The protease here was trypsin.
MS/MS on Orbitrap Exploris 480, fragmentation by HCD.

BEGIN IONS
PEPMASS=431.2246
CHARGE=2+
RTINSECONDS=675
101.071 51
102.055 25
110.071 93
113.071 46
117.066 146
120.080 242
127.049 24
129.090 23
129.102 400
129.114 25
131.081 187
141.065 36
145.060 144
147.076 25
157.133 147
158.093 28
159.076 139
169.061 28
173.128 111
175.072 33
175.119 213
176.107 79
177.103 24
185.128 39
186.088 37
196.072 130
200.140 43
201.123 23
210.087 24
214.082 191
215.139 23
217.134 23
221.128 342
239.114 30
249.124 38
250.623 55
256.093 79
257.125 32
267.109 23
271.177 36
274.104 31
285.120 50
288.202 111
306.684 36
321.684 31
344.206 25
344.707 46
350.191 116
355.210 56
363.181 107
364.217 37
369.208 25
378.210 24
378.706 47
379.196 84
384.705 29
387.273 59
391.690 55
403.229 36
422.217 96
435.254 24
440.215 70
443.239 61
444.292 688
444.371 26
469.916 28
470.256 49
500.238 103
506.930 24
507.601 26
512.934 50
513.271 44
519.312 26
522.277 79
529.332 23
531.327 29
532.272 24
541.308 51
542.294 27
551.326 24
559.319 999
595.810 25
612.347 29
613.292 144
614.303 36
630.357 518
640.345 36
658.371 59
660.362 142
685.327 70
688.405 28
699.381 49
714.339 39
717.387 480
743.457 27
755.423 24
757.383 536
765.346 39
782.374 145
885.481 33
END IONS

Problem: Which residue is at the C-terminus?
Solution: Residue: arginine (R).

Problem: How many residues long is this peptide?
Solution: 9 residues long.

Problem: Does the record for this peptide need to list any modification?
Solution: Nope.

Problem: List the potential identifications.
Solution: GSSADGVLR
Est. probability: 99%
Next best: -

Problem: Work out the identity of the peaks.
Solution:
| m/z | ion |
|---|---|
| 559.319 | y5 |
| 444.292 | y4 |
| 630.357 | y6 |
| 717.387 | y7 |
| 175.119 | y1 |
| 214.082 | b3-H2O |
| 131.081 | int. SA-CO |
| 117.066 | a2 |
| 145.060 | b2 |
| 159.076 | int. SA |
| 350.191 | y7-H2O++ |
| 288.202 | y2 |
| 422.217 | parent-H2O++ |
| 256.093 | int. SAD-H2O |
| 387.273 | y3 |
| 541.308 | y5-H2O |
| 285.120 | b4-H2O |
| 699.381 | y7-H2O |
| 141.065 | int. SA-H2O |
| 271.177 | y2-NH3 |
| 175.072 | int. SS |
| 274.104 | int. SAD |
| 612.347 | y6-H2O |
| 158.093 | y1-NH3 |
| 542.294 | y5-NH3 |
| 147.076 | int. SS-CO |
| 129.114 | imm(R) |
| 127.049 | b2-H2O |
Probably mixed in: TFSAKPQEVER [z=3] - b2 249.124, y3 403.229, y4 532.272, y6 757.383, y7 885.481